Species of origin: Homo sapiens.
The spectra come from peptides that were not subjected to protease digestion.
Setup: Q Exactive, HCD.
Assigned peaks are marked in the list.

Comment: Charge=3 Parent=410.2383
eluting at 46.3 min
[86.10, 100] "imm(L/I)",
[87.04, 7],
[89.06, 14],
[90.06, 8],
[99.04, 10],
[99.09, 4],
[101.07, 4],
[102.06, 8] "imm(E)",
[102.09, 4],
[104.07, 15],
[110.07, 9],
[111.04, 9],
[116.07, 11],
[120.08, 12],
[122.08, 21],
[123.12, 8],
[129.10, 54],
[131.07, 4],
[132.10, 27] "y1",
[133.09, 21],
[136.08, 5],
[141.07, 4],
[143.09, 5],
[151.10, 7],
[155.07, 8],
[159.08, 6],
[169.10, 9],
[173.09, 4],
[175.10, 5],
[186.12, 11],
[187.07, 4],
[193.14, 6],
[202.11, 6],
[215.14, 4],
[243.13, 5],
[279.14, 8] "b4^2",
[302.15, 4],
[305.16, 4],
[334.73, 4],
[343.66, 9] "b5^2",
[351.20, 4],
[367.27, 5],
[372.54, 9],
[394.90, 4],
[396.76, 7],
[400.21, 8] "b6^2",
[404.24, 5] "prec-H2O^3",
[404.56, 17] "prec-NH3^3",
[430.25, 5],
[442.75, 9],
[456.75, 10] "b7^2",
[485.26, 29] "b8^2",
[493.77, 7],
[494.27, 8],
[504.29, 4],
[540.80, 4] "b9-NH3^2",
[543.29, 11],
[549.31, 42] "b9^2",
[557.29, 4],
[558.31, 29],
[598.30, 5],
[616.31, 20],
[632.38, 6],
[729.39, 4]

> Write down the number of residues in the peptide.
The peptide has 10 residues.

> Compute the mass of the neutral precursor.
(m/z − 1.00728) × 3 = 1227.693 Da.

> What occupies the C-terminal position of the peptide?
Residue: leucine or isoleucine (L/I).

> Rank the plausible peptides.
#1 RERDELIGKL [firm, 99%]

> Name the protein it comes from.
Filamin-A-interacting protein 1 (FILIP1, Q7Z7B0), residues 570 to 579.

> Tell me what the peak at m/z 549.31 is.
The peak at m/z 549.31 is assigned to b9^2, which represents the first 9 residues (RERDELIGK), charge 2+.

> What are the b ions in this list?
b4, b5, b6, b7, b8 and b9.

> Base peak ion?
Assignment for m/z 86.10: imm(L/I), i.e. the immonium ion of leucine or isoleucine.